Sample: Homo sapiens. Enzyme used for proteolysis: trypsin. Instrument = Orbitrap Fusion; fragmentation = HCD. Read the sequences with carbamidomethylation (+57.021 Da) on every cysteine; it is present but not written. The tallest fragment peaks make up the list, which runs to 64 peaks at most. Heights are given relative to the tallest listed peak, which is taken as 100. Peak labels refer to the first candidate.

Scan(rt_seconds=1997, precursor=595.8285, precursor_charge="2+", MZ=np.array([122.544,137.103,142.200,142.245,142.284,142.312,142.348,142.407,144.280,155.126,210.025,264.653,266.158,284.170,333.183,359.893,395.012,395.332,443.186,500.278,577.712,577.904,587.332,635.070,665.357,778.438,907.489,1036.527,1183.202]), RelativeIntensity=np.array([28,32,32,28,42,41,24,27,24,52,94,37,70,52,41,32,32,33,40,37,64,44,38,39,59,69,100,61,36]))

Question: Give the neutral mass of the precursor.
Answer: 1189.642 Da, i.e. (m/z − 1.00728) × 2.

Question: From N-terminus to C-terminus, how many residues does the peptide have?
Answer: 9 residues long.

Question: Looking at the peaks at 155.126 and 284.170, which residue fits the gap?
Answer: With a residue mass of 129.043, glutamate (E) matches the gap of 129.044.

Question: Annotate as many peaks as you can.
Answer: y1 +K(+8.01) = 155.126; y2 +E = 284.170; b5 = 665.357; b5++ = 333.183; b6 +I = 778.438; b7 +E = 907.489; b8 +E = 1036.527; y2-H2O = 266.158

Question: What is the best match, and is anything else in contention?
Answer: IR(+10.01)QQEIEEK(+8.01) 99%